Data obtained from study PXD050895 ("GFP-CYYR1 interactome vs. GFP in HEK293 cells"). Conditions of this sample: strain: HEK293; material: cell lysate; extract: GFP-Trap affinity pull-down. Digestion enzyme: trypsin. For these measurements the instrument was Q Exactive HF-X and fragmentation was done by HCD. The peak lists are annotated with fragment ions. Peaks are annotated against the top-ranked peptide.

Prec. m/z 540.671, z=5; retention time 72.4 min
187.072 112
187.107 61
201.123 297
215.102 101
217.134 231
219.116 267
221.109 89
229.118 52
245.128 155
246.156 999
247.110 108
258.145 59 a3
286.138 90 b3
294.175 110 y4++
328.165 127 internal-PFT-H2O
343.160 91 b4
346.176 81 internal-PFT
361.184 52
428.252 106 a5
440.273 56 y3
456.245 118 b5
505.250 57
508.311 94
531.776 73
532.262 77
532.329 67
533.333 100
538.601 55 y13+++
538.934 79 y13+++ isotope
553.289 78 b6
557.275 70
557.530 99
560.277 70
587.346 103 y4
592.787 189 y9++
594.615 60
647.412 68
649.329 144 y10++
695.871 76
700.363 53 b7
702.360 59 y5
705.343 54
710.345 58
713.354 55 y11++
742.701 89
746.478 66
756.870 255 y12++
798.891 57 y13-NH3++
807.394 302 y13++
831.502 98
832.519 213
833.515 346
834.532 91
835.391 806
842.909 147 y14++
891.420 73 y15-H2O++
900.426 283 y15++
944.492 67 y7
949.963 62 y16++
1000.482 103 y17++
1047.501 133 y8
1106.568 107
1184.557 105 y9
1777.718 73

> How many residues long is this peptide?
A total of 24 residues.

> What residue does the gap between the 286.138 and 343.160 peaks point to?
The gap comes to 57.022. The residue that fits is glycine (G), residue mass 57.021.

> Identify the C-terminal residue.
Lysine, symbol K.

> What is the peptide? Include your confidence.
GLDGIPFTVDATSQIHCIEDFHRK [99%]

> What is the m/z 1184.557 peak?
The identity of the m/z 1184.557 peak is y9: the last 9 residues (HCIEDFHRK), charge 1+.